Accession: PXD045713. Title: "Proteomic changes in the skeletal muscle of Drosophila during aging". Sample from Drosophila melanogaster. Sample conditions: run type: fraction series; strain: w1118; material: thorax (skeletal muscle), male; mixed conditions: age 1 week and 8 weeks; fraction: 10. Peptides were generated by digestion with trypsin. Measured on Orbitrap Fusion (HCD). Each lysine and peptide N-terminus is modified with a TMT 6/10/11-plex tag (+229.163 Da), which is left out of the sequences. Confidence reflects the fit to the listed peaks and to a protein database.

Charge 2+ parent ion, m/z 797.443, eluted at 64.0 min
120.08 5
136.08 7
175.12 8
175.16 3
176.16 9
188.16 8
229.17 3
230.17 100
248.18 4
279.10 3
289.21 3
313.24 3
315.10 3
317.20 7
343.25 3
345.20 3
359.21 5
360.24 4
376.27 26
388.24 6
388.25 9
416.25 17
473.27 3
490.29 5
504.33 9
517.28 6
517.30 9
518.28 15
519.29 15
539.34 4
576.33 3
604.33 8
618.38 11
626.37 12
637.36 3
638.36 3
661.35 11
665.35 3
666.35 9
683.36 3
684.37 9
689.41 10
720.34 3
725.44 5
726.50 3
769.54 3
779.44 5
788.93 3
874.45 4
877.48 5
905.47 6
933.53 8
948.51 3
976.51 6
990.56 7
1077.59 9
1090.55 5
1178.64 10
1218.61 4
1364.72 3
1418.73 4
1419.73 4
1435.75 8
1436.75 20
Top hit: WTSGPFANQK
Reliability: almost certain
Could also be: none close
Monoisotopic mass: 1592.8717 Da | Measured neutral mass: 1592.871 Da
Fragment assignments:
120.08 imm(F)
230.17 intact tag
376.27 y1
388.25 a1
416.25 b1
504.33 y2
517.30 b2
576.33 a3
604.33 b3
618.38 y3
661.35 b4
689.41 y4
788.93 parent-NH3++
877.48 a6
905.47 b6
933.53 y6
948.51 a7
976.51 b7
990.56 y7
1077.59 y8
1090.55 b8
1178.64 y9
1218.61 b9